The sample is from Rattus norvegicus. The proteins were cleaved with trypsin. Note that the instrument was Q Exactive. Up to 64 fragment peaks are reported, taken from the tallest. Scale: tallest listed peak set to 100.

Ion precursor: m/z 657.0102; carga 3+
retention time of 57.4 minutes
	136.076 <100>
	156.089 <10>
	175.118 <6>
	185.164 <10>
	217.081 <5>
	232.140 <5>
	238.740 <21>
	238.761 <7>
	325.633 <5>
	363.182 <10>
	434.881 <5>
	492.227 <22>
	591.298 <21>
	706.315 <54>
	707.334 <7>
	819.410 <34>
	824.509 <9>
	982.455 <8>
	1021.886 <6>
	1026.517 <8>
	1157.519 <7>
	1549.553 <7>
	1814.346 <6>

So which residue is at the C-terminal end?
Arginine (R).

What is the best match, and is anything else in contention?
KQLVAGINYYLDVEMGR, almost certain, 99%

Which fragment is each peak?
imm. Y at 136.076 | y1 at 175.118 | y2 at 232.140 | y3 at 363.182 | y4 at 492.227 | y5 at 591.298 | y6 at 706.315 | y7 at 819.410 | b8 at 824.509 | y8 at 982.455

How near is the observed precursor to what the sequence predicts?
m/z (calc) = 657.0119; error = -2.6 ppm.